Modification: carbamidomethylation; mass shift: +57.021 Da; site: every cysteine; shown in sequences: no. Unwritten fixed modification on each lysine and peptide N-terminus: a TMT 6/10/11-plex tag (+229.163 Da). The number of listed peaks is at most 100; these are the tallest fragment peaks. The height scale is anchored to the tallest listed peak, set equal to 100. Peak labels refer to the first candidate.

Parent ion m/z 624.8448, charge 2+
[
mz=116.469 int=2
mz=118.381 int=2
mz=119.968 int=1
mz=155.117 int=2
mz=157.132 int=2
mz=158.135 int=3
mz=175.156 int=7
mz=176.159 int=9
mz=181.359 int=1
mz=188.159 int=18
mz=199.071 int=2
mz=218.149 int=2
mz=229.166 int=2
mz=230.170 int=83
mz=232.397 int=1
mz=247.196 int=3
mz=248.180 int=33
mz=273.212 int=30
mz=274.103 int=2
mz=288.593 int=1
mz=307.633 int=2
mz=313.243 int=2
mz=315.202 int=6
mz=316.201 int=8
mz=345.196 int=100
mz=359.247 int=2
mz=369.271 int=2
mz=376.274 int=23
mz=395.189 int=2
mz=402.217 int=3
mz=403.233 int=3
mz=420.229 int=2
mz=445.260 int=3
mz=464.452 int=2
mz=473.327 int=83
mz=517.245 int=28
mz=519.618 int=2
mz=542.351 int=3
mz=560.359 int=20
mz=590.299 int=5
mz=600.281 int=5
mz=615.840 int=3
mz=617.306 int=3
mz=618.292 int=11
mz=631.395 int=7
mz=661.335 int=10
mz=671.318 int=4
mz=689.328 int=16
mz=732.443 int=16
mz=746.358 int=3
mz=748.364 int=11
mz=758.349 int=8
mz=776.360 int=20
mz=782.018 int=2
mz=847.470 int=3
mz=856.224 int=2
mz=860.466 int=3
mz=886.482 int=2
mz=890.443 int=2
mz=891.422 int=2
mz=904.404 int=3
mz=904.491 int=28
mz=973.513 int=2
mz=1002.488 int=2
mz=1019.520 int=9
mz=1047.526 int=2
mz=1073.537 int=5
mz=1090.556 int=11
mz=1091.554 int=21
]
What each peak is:
y1 376.274
y2 473.327
y3 560.359
y4 631.395
y4^2 316.201
y5 732.443
y6 847.470
y7 904.491
b1 345.196
b2 402.217
b3 517.245
b4 618.292
b5 689.328
b6 776.360
y1-NH3 359.247
y3-H2O 542.351
y7-H2O 886.482
b4-H2O 600.281
b5-H2O 671.318
b6-H2O 758.349
a4 590.299
a5 661.335
a6 748.364
precursor-H2O^2 615.840
int GDT 274.103
whole tag 230.170
Call: N(+0.98)GDTASPK (confident)
Modified residues: deamidation on N1; Formula: C47[13C]8H91N11[15N]2O19; Theoretical neutral mass: 1247.6763 Da

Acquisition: The sample was obtained from Homo sapiens. The sample: strain: KKU-213; material: biliary tract cancer cells; extract: whole proteome. Digestion enzyme: trypsin. Instrument | Q Exactive.